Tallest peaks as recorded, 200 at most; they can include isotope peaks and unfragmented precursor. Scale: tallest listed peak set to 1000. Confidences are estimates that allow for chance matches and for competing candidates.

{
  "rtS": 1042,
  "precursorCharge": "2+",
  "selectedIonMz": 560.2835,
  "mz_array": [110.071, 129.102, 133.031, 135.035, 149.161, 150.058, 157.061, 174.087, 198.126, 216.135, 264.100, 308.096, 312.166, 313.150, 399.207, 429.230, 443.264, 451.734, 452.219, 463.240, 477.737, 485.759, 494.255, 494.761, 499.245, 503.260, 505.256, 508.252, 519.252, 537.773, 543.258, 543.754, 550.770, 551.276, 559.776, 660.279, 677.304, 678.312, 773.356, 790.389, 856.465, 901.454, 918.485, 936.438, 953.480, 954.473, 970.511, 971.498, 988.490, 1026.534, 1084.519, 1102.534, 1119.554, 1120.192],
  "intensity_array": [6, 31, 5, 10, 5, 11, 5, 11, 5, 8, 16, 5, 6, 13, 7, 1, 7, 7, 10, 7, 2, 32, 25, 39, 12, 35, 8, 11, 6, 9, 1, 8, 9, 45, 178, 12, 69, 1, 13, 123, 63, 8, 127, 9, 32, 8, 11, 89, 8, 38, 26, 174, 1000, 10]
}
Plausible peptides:
* NSKLRQENM | very strong
Mods: none
Precursor error: +2.0 ppm
Intensity explained: 69%
Backbone bonds with an ion: 6 of 8
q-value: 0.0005
Precursor neutral mass: 1118.552 Da
Marked peaks:
150.058	y1
264.100	y2
677.304	y5
790.389	y6
918.485	y7
503.260	y8++
443.264	b4
856.465	b7
970.511	b8
485.759	b8++
660.279	y5-NH3
773.356	y6-NH3
901.454	y7-NH3
988.490	y8-NH3
494.255	y8-H2O++
312.166	b3-H2O
313.150	b3-NH3
953.480	b8-NH3
174.087	a2
551.276	parent-H2O++
1119.554	parent
678.312	y5 M+1

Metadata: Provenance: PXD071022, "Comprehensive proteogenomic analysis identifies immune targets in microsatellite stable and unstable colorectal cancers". Origin (species): Homo sapiens. Sample conditions: material: primary tumor tissue (colon); clinical group: colorectal adenocarcinoma; extract: HLA class I peptides (W6/32 immunoprecipitation). Keep in mind that nobody digested this sample with a protease before measuring it. Which instrument? Orbitrap Ascend.